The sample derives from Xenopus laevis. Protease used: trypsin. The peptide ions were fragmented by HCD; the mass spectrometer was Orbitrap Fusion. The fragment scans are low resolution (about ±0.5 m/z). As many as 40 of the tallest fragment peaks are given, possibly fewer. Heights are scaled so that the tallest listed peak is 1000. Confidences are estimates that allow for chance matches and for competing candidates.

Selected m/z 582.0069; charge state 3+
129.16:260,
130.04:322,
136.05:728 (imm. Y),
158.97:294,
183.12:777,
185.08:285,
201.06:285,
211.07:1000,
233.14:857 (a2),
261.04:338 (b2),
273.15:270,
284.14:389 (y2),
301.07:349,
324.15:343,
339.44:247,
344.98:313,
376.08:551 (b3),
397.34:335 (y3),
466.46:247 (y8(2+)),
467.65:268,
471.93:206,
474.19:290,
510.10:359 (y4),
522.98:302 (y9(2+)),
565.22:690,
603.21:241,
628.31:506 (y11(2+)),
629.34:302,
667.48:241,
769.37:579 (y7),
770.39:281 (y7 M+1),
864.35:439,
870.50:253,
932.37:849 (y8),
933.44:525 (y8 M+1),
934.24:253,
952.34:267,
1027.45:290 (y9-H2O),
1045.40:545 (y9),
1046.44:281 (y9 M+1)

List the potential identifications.
IFDIPILYTSALLHK
Est. probability: 0.99
Other candidates: n/a